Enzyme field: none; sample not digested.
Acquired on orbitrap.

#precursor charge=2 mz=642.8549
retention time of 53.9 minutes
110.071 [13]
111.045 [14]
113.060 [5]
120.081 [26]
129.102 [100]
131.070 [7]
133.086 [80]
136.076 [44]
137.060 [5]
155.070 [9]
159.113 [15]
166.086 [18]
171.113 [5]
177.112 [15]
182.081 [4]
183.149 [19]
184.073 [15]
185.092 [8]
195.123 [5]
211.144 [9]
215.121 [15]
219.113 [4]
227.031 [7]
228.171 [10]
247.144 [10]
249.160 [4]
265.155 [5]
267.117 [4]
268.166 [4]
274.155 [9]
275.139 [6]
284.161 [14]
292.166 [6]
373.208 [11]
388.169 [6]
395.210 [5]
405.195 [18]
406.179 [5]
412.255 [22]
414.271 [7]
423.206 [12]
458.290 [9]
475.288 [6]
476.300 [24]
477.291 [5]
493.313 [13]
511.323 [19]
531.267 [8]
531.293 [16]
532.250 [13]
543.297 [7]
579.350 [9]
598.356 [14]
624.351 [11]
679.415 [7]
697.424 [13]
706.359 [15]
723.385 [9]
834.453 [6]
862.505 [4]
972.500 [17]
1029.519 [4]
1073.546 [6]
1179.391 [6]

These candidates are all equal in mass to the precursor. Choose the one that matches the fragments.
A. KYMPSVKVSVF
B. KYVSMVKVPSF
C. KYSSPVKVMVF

Option A, KYMPSVKVSVF.

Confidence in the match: 0.99
Identified fragments:
* 166.086 = y1
* 265.155 = y2
* 579.350 = y5
* 862.505 = y8
* 292.166 = b2
* 423.206 = b3
* 706.359 = b6
* 834.453 = b7
* 247.144 = y2-H2O
* 274.155 = b2-H2O
* 275.139 = b2-NH3
* 405.195 = b3-H2O
* 406.179 = b3-NH3
* 395.210 = a3
* 284.161 = internal PSV
* 412.255 = internal PSVK
* 414.271 = internal SVKV
* 511.323 = internal PSVKV
* 598.356 = internal PSVKVS
* 120.081 = imm. F
* 136.076 = imm. Y